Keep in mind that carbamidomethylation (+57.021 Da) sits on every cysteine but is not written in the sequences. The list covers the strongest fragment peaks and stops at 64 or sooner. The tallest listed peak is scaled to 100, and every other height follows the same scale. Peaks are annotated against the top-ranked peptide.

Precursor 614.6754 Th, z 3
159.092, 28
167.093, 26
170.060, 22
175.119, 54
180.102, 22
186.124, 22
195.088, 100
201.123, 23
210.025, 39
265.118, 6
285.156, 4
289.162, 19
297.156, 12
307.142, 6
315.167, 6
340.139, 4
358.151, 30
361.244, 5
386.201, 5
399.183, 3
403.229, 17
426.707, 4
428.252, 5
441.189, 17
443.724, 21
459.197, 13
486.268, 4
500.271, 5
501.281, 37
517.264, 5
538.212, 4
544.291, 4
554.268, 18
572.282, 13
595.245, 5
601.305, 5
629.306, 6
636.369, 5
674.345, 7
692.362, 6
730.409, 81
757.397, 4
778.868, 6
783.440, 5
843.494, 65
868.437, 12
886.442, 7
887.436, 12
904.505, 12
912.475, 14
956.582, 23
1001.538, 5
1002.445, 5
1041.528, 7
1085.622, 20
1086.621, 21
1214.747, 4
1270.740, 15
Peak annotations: 175.12 is y1 | 403.23 is y3 | 730.41 is y6 | 843.49 is y7 | 956.58 is y8 | 1085.62 is y9 | 1270.74 is y11 | 195.09 is b2 | 358.15 is b3 | 459.20 is b4 | 572.28 is b5 | 629.31 is b6 | 757.40 is b7 | 886.44 is b8 | 443.72 is b8^2+ | 500.27 is b9^2+ | 386.20 is y3-NH3 | 340.14 is b3-H2O | 441.19 is b4-H2O | 554.27 is b5-H2O | 868.44 is b8-H2O | 167.09 is a2 | 544.29 is a5 | 601.31 is a6 | 186.12 is int GK | 265.12 is int YT | 297.16 is int GKE-H2O | 315.17 is int GKE | 428.25 is int IGKE | 1086.62 is y9 13C
ID: GHYTIGKEIIDIVLDR (50%); alternatively GHYTIGKEIIDLVLDR (50%)
Observed mass: 1841.004 Da

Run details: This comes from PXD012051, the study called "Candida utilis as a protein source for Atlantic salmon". Organism of origin: Salmo salar. Sample details: material: blood plasma. Proteins were proteolysed with trypsin. Spectra were acquired on Q Exactive.